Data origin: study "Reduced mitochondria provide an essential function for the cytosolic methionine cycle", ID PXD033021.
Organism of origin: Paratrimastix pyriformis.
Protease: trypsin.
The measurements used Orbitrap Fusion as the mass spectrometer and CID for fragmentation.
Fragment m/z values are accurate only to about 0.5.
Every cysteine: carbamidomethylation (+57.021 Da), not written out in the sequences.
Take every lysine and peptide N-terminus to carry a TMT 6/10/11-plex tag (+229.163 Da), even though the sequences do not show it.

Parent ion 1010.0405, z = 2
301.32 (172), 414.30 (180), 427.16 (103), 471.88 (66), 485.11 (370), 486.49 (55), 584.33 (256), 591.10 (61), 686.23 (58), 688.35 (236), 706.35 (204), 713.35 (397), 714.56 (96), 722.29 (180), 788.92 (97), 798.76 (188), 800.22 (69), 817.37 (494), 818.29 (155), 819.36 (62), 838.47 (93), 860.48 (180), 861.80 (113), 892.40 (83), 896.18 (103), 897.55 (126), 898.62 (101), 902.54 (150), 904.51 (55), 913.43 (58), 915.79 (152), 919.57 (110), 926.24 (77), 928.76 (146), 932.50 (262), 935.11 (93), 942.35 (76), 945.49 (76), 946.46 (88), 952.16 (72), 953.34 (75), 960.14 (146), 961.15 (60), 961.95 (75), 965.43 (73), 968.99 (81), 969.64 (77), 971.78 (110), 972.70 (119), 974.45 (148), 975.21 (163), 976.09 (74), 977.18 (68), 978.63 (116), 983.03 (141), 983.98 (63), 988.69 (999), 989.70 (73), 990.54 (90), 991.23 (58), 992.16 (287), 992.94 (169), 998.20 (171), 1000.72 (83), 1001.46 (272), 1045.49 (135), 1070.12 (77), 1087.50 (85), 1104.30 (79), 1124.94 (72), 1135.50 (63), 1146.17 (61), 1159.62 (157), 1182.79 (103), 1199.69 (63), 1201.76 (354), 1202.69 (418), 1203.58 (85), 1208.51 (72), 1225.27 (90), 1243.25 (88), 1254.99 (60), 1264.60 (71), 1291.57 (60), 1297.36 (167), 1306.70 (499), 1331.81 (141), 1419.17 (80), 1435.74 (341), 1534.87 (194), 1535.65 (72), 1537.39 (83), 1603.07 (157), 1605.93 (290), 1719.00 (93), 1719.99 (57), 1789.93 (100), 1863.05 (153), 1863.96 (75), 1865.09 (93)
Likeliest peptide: ALAVEFNIDESLANQR
Reliability: 0.99
Other contenders: none found
Calculated mass: 2018.0636 Da
Taxon: Paratrimastix pyriformis
Marked peaks: {"301.32": "b1", "414.30": "b2", "485.11": "b3", "584.33": "b4", "688.35": "y6", "713.35": "b5", "817.37": "y7", "818.29": "y7 13C", "860.48": "b6", "932.50": "y8", "946.46": "a7", "974.45": "b7", "1045.49": "y9", "1087.50": "b8", "1159.62": "y10", "1202.69": "b9", "1203.58": "b9 13C", "1306.70": "y11", "1331.81": "b10", "1435.74": "y12", "1534.87": "y13", "1603.07": "b13", "1605.93": "y14", "1719.00": "y15", "1719.99": "y15 13C"}